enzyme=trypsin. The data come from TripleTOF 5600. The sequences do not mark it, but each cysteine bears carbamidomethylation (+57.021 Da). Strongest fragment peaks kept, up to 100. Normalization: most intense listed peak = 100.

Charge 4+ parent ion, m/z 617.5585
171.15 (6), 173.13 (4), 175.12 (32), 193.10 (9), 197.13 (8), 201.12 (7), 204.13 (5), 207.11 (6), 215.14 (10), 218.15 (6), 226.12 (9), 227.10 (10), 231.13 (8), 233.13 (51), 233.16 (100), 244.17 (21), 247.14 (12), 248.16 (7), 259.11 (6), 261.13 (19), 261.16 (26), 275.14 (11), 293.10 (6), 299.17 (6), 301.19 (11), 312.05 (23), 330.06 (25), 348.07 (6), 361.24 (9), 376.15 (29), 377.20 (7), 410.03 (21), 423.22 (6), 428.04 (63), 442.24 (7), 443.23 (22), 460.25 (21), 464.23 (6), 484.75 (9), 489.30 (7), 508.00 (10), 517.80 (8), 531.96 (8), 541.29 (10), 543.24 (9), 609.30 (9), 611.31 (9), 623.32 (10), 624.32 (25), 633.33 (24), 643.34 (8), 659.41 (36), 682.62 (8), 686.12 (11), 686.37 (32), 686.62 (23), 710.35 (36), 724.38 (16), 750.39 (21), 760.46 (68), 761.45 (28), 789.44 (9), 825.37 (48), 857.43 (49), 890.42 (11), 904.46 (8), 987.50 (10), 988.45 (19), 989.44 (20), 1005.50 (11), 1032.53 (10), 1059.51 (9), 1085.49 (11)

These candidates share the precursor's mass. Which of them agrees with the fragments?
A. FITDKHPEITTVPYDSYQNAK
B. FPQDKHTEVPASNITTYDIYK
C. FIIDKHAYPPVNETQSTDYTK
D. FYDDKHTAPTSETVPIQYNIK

Choice A, FITDKHPEITTVPYDSYQNAK.

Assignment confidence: secure
Peak assignments: {"201.12": "y2-NH3", "218.15": "y2", "233.16": "a2", "261.16": "b2", "376.15": "internal-PYD", "442.24": "y4-H2O", "443.23": "y4-NH3", "460.25": "y4", "484.75": "b8++", "541.29": "b9++", "543.24": "y9++", "623.32": "y5", "633.33": "b11-H2O++", "710.35": "y6", "724.38": "b6-H2O", "825.37": "y7", "987.50": "y17-NH3++", "988.45": "y8", "1059.51": "b18-H2O++", "1085.49": "y9"}